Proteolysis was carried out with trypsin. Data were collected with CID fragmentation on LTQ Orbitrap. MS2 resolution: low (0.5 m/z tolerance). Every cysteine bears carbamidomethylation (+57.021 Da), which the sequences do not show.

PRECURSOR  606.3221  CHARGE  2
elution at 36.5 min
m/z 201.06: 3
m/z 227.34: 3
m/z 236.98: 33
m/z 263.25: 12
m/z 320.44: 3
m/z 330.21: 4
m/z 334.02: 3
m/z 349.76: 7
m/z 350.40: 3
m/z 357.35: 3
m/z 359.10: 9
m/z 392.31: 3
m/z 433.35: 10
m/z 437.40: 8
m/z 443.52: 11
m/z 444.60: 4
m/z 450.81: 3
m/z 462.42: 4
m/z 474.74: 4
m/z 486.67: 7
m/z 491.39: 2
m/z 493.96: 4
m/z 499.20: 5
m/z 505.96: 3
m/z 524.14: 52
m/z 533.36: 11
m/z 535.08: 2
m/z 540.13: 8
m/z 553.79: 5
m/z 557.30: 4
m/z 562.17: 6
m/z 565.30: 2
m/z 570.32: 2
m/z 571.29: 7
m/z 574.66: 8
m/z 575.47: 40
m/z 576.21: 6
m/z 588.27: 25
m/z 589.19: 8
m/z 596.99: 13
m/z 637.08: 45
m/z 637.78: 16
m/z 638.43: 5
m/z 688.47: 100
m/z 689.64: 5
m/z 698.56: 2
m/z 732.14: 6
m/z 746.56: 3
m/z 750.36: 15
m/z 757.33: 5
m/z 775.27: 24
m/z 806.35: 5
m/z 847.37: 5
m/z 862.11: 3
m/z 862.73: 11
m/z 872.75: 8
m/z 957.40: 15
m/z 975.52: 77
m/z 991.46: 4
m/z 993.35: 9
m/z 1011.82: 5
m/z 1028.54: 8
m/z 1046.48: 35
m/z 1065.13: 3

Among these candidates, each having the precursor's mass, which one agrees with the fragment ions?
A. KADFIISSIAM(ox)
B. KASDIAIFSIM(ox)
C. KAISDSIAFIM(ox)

Select A (KADFIISSIAM(ox)). Matches (b and y ions) = 13 for A, 3 for B and 2 for C.

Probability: 99%
Marked peaks: 688.47 -> b6, 975.52 -> b9, 524.14 -> y5, 637.08 -> y6, 575.47 -> b5, 1046.48 -> b10, 236.98 -> y2, 775.27 -> b7, 957.40 -> b9-H2O, 750.36 -> y7, 437.40 -> y4, 1028.54 -> b10-H2O, 757.33 -> b7-H2O, 689.64 -> b6 13C, 557.30 -> b5-H2O